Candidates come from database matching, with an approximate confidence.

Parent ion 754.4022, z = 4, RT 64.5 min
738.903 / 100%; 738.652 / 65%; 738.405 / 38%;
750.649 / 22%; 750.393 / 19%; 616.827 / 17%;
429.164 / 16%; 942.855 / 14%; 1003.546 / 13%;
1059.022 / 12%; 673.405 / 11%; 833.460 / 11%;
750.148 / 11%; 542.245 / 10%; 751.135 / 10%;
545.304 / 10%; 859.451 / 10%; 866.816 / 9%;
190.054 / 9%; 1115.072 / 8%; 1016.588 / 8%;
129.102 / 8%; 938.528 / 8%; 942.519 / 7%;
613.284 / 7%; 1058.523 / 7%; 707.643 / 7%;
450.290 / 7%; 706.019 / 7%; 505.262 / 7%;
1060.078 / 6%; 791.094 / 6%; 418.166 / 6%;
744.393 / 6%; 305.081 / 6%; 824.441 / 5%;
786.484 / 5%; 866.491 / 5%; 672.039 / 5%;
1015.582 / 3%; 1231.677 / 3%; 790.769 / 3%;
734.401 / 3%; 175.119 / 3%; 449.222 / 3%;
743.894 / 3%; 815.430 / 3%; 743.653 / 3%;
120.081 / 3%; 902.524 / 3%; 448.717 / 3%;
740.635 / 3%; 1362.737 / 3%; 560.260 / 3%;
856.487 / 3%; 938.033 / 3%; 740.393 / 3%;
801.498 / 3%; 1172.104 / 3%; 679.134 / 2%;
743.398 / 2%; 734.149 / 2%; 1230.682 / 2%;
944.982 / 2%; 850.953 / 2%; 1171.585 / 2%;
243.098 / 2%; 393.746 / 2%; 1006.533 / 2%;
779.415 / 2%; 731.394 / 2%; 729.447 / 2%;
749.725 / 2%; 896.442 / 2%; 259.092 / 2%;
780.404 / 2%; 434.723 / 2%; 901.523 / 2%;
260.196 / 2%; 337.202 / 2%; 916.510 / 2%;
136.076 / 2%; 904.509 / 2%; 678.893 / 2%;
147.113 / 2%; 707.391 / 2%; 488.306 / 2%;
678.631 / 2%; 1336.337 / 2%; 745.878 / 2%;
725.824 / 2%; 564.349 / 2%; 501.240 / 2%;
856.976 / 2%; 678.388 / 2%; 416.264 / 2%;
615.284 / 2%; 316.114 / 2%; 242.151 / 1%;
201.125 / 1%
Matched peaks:
- y1 +R, 175.119
- y3 +QI, 416.264
- y4 +E, 545.304
- y5 +K, 673.405
- y5^2+, 337.202
- y6 +L, 786.484
- y6^2+, 393.746
- y7^2+ +I, 450.290
- y9^2+ +VE, 564.349
- y14^2+, 856.487
- y15^2+ +Y, 938.033
- y16^2+ +M, 1003.546
- y17^2+ +L, 1060.078
- y19^3+ +NH, 790.769
- y20^3+ +K, 833.460
- y21^3+ +V, 866.491
- y22^4+ +L, 678.388
- y23^3+ +D, 942.519
- b1 +(ac)-M(ox), 190.054
- b2 +D, 305.081
- b3 +L, 418.166
- b7, 896.442
- b7^2+, 448.717
- b8^2+ +L, 505.262
- b13^2+, 815.430
- b17^2+, 1058.523
- b17^3+, 706.019
- b18^2+ +I, 1115.072
- b19^2+ +L, 1171.585
- prec-CH4SO^4+, 738.405
- prec-NH3^4+, 750.148
- imm Y, 136.076
- b7^2+ isotope, 449.222
- prec-CH4SO^4+ isotope, 738.652
- prec-CH4SO^4+ 2nd isotope, 738.903
- prec-NH3^4+ isotope, 750.393
- prec-NH3^4+ 2nd isotope, 750.649
- y23^3+ isotope, 942.855
- b17^2+ isotope, 1059.022
Likeliest peptide: (ac)-M(ox)DLVKNHLMYAVREEVEILKEQIR [almost certain]
PTMs: acetylation on the N-terminus and oxidation on M1
Calculated mass: 3013.5729 Da
Intensity explained: 65%
Source protein: TSC22 domain family protein 3 (TSC22D3, Q99576)
Residues: 58-81
Taxon: Homo sapiens

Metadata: The sample originates from Homo sapiens. Note that fragmentation was by HCD.